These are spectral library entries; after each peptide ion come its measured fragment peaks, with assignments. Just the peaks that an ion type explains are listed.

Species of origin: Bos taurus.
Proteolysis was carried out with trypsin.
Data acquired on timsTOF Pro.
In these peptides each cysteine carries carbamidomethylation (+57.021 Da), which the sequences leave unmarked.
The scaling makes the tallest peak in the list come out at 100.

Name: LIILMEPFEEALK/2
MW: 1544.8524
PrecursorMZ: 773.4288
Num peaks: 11
227.171 12 b2
340.256 69 b3
460.275 10 y4
547.254 9 y9++
713.423 8 b6
833.432 100 y7
962.468 38 y8
963.478 45 y8 isotope
1093.507 79 y9
1206.584 42 y10
1319.684 39 y11
Probability correct: 99%

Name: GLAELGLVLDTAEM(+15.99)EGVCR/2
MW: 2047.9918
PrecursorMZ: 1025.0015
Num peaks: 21
413.234 3 internal ELGL
456.275 8 a5
484.270 9 b5
491.237 5 y4
541.294 18 b6
654.377 34 b7
725.447 5 a8
753.443 30 b8
767.307 8 y6
838.529 2 a9
866.526 11 b9
896.352 17 y7
967.391 14 y8
1068.433 4 y9
1082.604 3 b11
1183.467 23 y10
1232.544 3 y11-CH4SO
1296.544 15 y11
1395.628 2 y12
1789.825 5 y16-H2O
2048.981 100 precursor
Probability correct: 99%

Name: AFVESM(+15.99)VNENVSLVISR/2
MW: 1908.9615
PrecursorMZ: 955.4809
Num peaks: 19
262.150 18 y2
318.176 27 b3
375.234 49 y3
447.220 13 b4
474.298 25 y4
516.236 9 b5-H2O
587.384 18 y5
663.275 14 b6-H2O
674.413 100 y6
681.290 26 b6
773.483 12 y7
780.352 49 b7
887.522 34 y8
946.965 23 precursor-NH3++
1016.568 11 y9
1130.608 77 y10
1229.675 23 y11
1463.738 23 y13
1592.782 30 y14
Probability correct: 99%

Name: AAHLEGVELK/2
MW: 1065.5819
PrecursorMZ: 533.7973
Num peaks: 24
260.194 20 y2
262.127 14 b3-H2O
280.137 84 b3
371.226 11 y3-H2O
389.237 16 y3
393.217 8 b4
394.229 7 y7++
404.204 11 b8++
415.183 10 internal EGVE
437.213 9 internal HLEG
462.756 67 y8++
489.268 11 y9-H2O++
504.248 9 b5-H2O
522.259 12 b5
545.329 29 y5
579.280 100 b6
650.355 16 a7
656.361 26 y6-H2O
674.369 84 y6
678.363 13 b7
787.451 90 y7
807.398 46 b8
924.507 73 y8
995.545 17 y9
Probability correct: 99%

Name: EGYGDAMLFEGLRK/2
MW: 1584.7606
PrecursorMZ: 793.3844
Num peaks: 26
303.215 2 y2
332.127 2 b3-H2O
393.136 1 internal GYGD
431.196 2 internal DAML
447.219 1 internal LFEG
473.315 14 y4
494.185 1 a5
504.164 7 b5-H2O
522.181 6 b5
565.223 2 a6
575.203 10 b6-H2O
593.217 7 b6
602.352 4 y5
618.818 4 y11++
700.351 8 y12++
706.250 4 b7-H2O
724.256 2 b7
731.417 3 y6-H2O
749.424 26 y6
819.323 2 b8-H2O
862.510 28 y7
993.548 23 y8
1064.590 8 y9
1236.633 12 y11
1237.647 12 y11 isotope
1585.761 100 precursor
Probability correct: 99%